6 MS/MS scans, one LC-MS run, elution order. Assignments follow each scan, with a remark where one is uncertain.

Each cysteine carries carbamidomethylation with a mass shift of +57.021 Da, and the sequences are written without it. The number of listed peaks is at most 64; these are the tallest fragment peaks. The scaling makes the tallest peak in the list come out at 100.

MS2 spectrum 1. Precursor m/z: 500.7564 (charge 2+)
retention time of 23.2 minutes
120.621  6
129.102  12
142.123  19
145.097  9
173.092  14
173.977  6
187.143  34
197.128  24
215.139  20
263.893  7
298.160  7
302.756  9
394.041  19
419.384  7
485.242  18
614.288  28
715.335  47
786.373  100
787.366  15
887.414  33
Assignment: LTATED[-18.0106]AAAR
Confidence in the match: 80%
Assigned peaks: 145.097 -> internal-TA-CO | 173.092 -> internal-TA | 187.143 -> a2 | 197.128 -> b2-H2O | 215.139 -> b2 | 485.242 -> y5 | 614.288 -> y6 | 715.335 -> y7 | 786.373 -> y8 | 887.414 -> y9

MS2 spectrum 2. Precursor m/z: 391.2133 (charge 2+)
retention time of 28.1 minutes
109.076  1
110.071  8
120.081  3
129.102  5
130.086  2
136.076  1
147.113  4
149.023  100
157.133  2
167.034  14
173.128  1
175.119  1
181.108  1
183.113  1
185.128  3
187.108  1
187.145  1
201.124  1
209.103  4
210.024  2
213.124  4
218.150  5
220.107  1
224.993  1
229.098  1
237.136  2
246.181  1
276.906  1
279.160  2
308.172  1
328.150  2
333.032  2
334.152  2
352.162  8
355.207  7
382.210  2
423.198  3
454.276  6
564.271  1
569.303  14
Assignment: [+27.9949]-ALDVHAK
Confidence in the match: 85%
Elemental formula: C34H56N10O11 | Precursor mass error: -1.2 ppm
Assigned peaks: 110.071 -> imm. H | 129.102 -> y1-H2O | 130.086 -> y1-NH3 | 147.113 -> y1 | 185.128 -> a2 | 201.124 -> y2-NH3 | 213.124 -> b2 | 218.150 -> y2 | 308.172 -> internal-VHA | 328.150 -> b3 | 352.162 -> internal-DVH | 355.207 -> y3 | 382.210 -> precursor-H2O²⁺ | 423.198 -> internal-DVHA | 454.276 -> y4 | 564.271 -> b5 | 569.303 -> y5

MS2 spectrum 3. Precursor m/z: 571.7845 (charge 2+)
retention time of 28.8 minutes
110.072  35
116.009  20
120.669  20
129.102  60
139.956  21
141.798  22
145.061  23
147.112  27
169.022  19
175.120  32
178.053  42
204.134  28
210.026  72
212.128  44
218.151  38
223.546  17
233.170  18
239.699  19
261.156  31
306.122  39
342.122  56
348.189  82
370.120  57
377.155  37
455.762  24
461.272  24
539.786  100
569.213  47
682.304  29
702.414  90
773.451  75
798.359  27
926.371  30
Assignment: [+27.9949]-M[+15.9949]GHAGAIISGGK
Confidence in the match: 85%
Elemental formula: C47H79N15O16S | Precursor mass error: -0.5 ppm
Assigned peaks: 110.072 -> imm. H | 129.102 -> y1-H2O | 145.061 -> internal-SG | 147.112 -> y1 | 204.134 -> y2 | 261.156 -> y3 | 306.122 -> b3-CH4SO | 342.122 -> a3 | 348.189 -> y4 | 370.120 -> b3 | 377.155 -> b4-CH4SO | 455.762 -> y10²⁺ | 461.272 -> y5 | 539.786 -> precursor-CH4SO²⁺ | 569.213 -> b6 | 682.304 -> b7 | 702.414 -> y8 | 773.451 -> y9

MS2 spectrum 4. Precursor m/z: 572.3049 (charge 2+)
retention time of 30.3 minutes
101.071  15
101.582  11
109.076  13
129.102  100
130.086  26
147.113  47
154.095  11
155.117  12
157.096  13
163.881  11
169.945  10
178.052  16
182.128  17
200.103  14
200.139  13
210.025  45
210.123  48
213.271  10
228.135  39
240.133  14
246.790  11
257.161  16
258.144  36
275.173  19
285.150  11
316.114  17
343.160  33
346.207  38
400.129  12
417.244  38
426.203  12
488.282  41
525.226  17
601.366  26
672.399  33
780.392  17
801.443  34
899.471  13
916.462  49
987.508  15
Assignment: [+27.9949]-KADEALAAAQK
Confidence in the match: 80%
Also possible: K[+27.9949]ADEALAAAQK 10%
Assigned peaks (top candidate): 101.071 -> imm. Q | 129.102 -> a1 | 130.086 -> y1-NH3 | 147.113 -> y1 | 157.096 -> b1 | 200.103 -> internal-AQ | 200.139 -> a2 | 210.123 -> b2-H2O | 228.135 -> b2 | 257.161 -> y2-H2O | 258.144 -> y2-NH3 | 275.173 -> y2 | 316.114 -> internal-ADE | 343.160 -> b3 | 346.207 -> y3 | 417.244 -> y4 | 488.282 -> y5 | 525.226 -> b5-H2O | 601.366 -> y6 | 672.399 -> y7 | 780.392 -> b8-H2O | 801.443 -> y8 | 916.462 -> y9 | 987.508 -> y10

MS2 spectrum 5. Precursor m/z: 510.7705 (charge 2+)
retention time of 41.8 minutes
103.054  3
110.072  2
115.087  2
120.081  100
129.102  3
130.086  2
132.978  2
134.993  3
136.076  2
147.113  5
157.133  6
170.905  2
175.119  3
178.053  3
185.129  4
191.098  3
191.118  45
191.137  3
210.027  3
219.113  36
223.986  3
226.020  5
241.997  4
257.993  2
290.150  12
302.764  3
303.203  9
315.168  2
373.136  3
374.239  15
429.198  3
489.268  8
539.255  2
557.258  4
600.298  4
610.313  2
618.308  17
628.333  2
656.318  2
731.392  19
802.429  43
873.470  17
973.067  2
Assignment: FAALQ[+0.9840]DAGVK
Confidence in the match: 99%
Elemental formula: C46H73N11O15 | Precursor mass error: -2.3 ppm
Assigned peaks: 120.081 -> imm. F | 129.102 -> y1-H2O | 130.086 -> y1-NH3 | 147.113 -> y1 | 157.133 -> internal-AL-CO | 185.129 -> internal-AL | 191.118 -> a2 | 219.113 -> b2 | 290.150 -> b3 | 303.203 -> y3 | 373.136 -> internal-Q[+0.9840]DAG | 374.239 -> y4 | 429.198 -> internal-ALQ[+0.9840]D | 489.268 -> y5 | 600.298 -> y6-H2O | 618.308 -> y6 | 731.392 -> y7 | 802.429 -> y8 | 873.470 -> y9

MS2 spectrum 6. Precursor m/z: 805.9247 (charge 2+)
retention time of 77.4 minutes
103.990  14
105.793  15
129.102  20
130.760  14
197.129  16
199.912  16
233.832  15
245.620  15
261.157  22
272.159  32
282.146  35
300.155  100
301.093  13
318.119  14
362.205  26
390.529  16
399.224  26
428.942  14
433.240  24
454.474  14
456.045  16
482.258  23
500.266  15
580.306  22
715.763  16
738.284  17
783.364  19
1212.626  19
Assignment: [+27.9949]-GTLVTFGDVLFATNK
Confidence in the match: 85%
Elemental formula: C74H115N17O23 | Precursor mass error: -0.2 ppm
Assigned peaks: 129.102 -> y1-H2O | 261.157 -> y2 | 272.159 -> a3 | 282.146 -> b3-H2O | 300.155 -> b3 | 362.205 -> y3 | 399.224 -> b4 | 433.240 -> y4 | 482.258 -> b5-H2O | 500.266 -> b5 | 580.306 -> y5 | 1212.626 -> y11

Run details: Digest: trypsin.